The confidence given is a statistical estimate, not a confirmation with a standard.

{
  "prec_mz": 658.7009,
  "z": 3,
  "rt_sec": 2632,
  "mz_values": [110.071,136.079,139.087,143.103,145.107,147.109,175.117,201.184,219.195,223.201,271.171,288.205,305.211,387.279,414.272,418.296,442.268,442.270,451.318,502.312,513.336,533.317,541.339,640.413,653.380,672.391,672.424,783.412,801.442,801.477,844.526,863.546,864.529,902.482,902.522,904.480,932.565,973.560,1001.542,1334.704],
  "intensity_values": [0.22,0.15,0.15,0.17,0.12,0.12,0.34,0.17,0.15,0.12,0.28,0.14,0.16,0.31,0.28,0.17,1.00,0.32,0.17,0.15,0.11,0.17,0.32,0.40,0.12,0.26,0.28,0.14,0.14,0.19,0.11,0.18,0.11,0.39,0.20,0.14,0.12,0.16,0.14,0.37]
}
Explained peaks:
y1	175.117
y2	288.205
y3	387.279
y6	672.391
y7	801.442
y8	902.482
y12	1334.704
b1	442.270
b2	541.339
b2(2+)	271.171
b3	640.413
b6	973.560
a1	414.272
a2	513.336
imm(H)	110.071
whole tag	305.211
Candidate: [+304.2054]-HVVFGEVTEGLDVLR 0.99
Modified residues: an iTRAQ 8-plex tag on the N-terminus
Calculated monoisotopic mass: 1973.0889 Da
Mass error: -4.1 ppm
Bonds covered: 10 of 14
Source protein: peptidylprolyl isomerase (PPIE, A0ABI8AIF7)
Observed mass: 1973.081 Da
Order not shown by the fragments: F4-E6, G10-D12

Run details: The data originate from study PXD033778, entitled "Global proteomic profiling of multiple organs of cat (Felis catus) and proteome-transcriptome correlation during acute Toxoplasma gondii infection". The sample was taken from Felis catus. Recorded for this sample: time: 7 days post-infection. Digestion protease: trypsin. The instrument in this experiment was TripleTOF 5600.